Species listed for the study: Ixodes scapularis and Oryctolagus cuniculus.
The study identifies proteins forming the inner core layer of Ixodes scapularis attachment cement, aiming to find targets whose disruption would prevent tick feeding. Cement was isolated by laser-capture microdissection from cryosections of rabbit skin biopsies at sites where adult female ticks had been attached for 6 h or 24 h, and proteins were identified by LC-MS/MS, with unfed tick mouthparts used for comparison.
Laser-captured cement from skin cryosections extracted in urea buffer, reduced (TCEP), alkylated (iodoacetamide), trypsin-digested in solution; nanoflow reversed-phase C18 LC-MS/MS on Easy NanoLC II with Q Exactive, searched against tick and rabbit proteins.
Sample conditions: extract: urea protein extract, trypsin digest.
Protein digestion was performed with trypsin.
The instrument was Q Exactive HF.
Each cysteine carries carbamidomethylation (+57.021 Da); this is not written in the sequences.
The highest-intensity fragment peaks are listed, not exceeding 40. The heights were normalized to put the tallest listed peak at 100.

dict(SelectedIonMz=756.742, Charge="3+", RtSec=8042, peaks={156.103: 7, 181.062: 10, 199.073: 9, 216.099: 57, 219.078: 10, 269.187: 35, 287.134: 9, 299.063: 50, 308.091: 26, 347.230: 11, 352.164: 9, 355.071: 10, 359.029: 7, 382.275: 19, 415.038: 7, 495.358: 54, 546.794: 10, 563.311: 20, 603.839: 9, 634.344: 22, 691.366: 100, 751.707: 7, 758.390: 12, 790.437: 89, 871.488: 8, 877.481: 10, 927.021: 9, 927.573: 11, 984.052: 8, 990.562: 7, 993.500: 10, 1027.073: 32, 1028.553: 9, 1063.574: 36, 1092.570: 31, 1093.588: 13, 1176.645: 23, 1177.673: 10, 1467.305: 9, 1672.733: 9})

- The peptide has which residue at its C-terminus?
  Lysine, written K.

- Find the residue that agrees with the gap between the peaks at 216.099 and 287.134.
  The match is alanine (A): gap 71.035, residue mass 71.037.

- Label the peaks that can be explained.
  y(3) at 347.23, y(5) at 563.31, y(6) at 634.34, y(7) at 691.37, y(8) at 790.44, y(11) at 1063.57, y(12) at 1176.65, y(18) 2+ at 927.02, y(20) 2+ at 1027.07, b(2) at 216.10, b(3) at 287.13, b(9) at 993.50, b(10) at 1092.57, b(10) 2+ at 546.79, y(9)-H2O at 871.49, b(2)-NH3 at 199.07, int. VDH at 352.16

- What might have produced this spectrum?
  1) SQAELLVDHVISSVVGASESLK 90%

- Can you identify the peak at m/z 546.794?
  The ion at m/z 546.794 is b(10) 2+, corresponding to the first 10 residues (SQAELLVDHV), charge 2+.

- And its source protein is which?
  Putative microtubule-associated protein futsch (A0A4D5RTC1, Ixodes scapularis), residues 831 to 852; it is shared, with other genes numbering 1.

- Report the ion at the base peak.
  m/z 691.366: y(7), the last 7 residues (GASESLK), charge 1+.